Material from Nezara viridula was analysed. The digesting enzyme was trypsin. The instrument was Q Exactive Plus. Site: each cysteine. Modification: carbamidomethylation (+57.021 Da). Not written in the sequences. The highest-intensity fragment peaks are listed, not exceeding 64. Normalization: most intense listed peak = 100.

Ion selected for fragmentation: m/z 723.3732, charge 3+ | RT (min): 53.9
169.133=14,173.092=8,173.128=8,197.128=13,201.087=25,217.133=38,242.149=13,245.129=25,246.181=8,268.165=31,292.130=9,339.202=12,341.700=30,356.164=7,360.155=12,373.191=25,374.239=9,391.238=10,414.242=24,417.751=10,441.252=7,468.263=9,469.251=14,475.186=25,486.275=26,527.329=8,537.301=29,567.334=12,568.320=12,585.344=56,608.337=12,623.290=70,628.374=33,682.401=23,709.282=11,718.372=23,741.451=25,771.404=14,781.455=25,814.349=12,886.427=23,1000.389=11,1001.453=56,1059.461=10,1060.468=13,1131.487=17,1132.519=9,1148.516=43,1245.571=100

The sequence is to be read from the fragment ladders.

The uncharged mass of the precursor at m/z 723.3732 (3+) is 2167.098 Da.

The y ions, taken from the C-terminus, build up from water plus a proton (19.018):
y2 246.181: +227.163 = maybe K + V; order not shown
y3 374.239: +128.058 = Q
y4 537.301: +163.062 = Y
y5 608.337: +71.036 = A
y6 771.404: +163.067 = Y
y7 886.427: +115.023 = D
y8 1001.453: +115.026 = D
y9 1148.516: +147.063 = F
y10 1245.571: +97.055 = P
Remainder from the last y ion to MH+: 922.53 = a gap, not read here

b series | from N-terminus | start H+ (1.007):
b2 242.149: +241.142 = maybe L/I + Q; order not shown
b3 373.191: +131.042 = M
b4 486.275: +113.084 = L/I
b5 585.344: +99.069 = V
b6 682.401: +97.057 = P
b7 781.455: +99.054 = V

b 781.455 plus y 1245.571 differs from the neutral mass plus two protons by 142.09 = possibly A + A

Together the steps give [241.142]MLVPV[142.09]PFDDYAYQ[227.163], with each open stretch written as its mass. Mass does not tell L from I, so L stands for either.

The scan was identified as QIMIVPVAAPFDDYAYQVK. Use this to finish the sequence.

241.142 Da is QI, whose residues add up to 241.143.
142.09 Da is AA, whose residues add up to 142.074.
227.163 Da is VK, whose residues add up to 227.163.
The whole peptide comes to 2167.102 Da, against 2167.098 measured.

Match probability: 99%
Ions assigned: 1245.571 -> y10; 623.290 -> y10^2+; 585.344 -> b5; 1001.453 -> y8; 1148.516 -> y9; 268.165 -> int(PVA); 537.301 -> y4; 486.275 -> b4; 245.129 -> int(IM); 373.191 -> b3; 781.455 -> b7; 682.401 -> b6; 886.427 -> y7; 1131.487 -> y9-NH3; 169.133 -> int(VP-CO); 469.251 -> b4-NH3; 771.404 -> y6; 197.128 -> int(VP); 242.149 -> b2; 339.202 -> int(PVAA); 568.320 -> b5-NH3; 360.155 -> int(PFD); 608.337 -> y5; 567.334 -> b5-H2O; 709.282 -> int(PFDDYA); 468.263 -> b4-H2O; 374.239 -> y3; 292.130 -> int(YQ); 246.181 -> y2; 356.164 -> b3-NH3; 441.252 -> int(MIVP)